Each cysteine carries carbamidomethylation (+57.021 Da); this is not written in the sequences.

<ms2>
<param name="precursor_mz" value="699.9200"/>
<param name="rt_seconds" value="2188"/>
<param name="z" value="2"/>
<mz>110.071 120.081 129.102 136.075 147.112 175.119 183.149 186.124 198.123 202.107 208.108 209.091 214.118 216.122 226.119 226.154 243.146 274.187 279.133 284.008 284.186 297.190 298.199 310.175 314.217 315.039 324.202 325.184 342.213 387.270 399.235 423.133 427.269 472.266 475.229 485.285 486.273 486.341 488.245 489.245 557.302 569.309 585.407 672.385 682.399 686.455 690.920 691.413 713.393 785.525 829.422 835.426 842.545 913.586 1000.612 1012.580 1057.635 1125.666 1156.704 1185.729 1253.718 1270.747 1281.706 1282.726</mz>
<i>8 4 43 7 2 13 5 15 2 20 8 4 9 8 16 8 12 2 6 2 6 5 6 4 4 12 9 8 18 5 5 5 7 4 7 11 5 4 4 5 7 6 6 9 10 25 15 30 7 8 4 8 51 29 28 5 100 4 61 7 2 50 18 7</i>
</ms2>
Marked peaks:
175.119 y1
186.124 NV-CO internal
214.118 NV internal
226.119 b2-NH3
243.146 b2
274.187 y2
314.217 a3
324.202 b3-H2O
325.184 b3-NH3
342.213 b3
387.270 y3
399.235 b4
486.341 y4
557.302 b6
585.407 y5
686.455 y6
690.920 precursor-H2O++
691.413 precursor-NH3++
713.393 b8
785.525 y7
842.545 y8
913.586 y9
1000.612 y10
1012.580 b11
1057.635 y11
1125.666 b12
1156.704 y12
1253.718 y13-NH3
1270.747 y13
Call: KNVGSAGVTVVIVR - very likely
Precursor error: -7.1 ppm | Share of listed intensity explained: 66% | Cleavages seen: 13 of 13 | Protein: Phosphoserine aminotransferase (PSAT1, Q9Y617) | Protein's organism: Homo sapiens | Stretches of unproven order: none

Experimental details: The sample analysed here came from Homo sapiens. How were the ions fragmented? By HCD.